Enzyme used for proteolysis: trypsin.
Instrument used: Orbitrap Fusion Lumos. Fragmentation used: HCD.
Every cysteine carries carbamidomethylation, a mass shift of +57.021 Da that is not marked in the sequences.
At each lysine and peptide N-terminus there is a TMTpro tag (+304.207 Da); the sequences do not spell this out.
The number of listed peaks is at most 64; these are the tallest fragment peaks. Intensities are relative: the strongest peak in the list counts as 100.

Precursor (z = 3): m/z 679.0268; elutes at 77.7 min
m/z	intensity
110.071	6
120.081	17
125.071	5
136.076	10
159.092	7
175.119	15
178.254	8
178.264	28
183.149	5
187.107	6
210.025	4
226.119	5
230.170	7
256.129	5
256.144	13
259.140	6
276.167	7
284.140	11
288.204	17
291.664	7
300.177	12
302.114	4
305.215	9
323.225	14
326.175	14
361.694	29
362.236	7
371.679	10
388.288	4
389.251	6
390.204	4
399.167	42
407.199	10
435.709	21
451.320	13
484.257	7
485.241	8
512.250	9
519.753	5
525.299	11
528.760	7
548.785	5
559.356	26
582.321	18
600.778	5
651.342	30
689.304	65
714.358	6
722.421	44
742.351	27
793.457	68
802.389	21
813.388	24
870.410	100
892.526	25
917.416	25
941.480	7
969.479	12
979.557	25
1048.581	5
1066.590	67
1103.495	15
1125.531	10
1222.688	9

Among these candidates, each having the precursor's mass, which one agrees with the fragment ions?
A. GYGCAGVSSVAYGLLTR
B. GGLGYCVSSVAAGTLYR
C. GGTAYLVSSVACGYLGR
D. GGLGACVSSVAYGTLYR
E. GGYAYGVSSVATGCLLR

A fits best. The matched b and y ions number 17 for A, 2 for B, 2 for C, 2 for D and 4 for E.

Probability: 99%
Fragment ions:
b6+: 870.410
y7+: 793.457
y10+: 1066.590
y6+: 722.421
b4+: 742.351
y5+: 559.356
y9+: 979.557
y8+: 892.526
b5+: 813.388
b3+: 582.321
y1+: 175.119
b7+: 969.479
b2+: 525.299
b9-H2O+: 1125.531
imm Y: 136.076
intact tag: 305.215
y12+: 1222.688
b1+: 362.236
y2+: 276.167
a7+: 941.480
a4+: 714.358
internal VS: 187.107
y3+: 389.251
y2-NH3+: 259.140
y10-H2O+: 1048.581